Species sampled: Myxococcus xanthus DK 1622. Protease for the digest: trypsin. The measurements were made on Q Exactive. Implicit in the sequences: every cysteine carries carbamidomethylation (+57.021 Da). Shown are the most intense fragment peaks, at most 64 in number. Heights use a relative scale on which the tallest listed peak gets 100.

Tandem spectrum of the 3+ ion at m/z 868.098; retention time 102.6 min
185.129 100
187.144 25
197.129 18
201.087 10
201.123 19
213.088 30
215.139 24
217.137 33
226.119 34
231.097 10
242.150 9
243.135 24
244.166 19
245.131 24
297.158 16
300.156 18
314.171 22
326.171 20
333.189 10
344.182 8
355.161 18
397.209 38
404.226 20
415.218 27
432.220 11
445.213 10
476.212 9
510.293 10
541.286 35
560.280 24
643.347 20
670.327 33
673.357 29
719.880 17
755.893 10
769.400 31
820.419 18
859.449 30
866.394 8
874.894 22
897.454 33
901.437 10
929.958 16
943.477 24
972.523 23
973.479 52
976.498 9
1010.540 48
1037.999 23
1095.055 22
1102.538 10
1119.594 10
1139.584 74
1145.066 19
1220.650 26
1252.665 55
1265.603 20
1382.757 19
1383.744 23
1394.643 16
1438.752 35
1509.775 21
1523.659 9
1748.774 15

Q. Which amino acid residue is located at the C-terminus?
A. Arginine, written R.

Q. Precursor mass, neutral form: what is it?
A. First m/z − 1.00728, then × 3: 2601.272 Da.

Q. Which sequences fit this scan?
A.
* ALETLESGYEAWLELQVEHAASR (very high, 99%)

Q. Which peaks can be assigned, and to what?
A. 333.189 y3 +ASR; 404.226 y4 +A; 541.286 y5 +H; 670.327 y6 +E; 769.400 y7 +V; 897.454 y8 +Q; 1010.540 y9 +L; 1139.584 y10 +E; 1252.665 y11 +L; 1438.752 y12 +W; 719.880 y12++; 1509.775 y13 +A; 901.437 y15++ +YE; 929.958 y16++ +G; 973.479 y17++ +S; 1037.999 y18++ +E; 1145.066 y20++ +TL; 185.129 b2 +AL; 314.171 b3 +E; 415.218 b4 +T; 397.209 b4-H2O; 510.293 b5-H2O; 187.144 int. TL-CO; 197.129 int. TL-H2O; 201.087 int. EA; 213.088 int. ET-H2O; 215.139 int. TL; 231.097 int. ET; 242.150 int. LQ; 243.135 int. LE; 326.171 int. LET-H2O; 344.182 int. LET
Probably co-isolated: MLAEVVVLPQEEYENWIQEQR, charge 3, m/z 868.43; its peaks: 245.131 b2; 432.220 y3; 445.213 b4; 560.280 y4; 643.347 b6; 859.449 y6; 1394.643 y10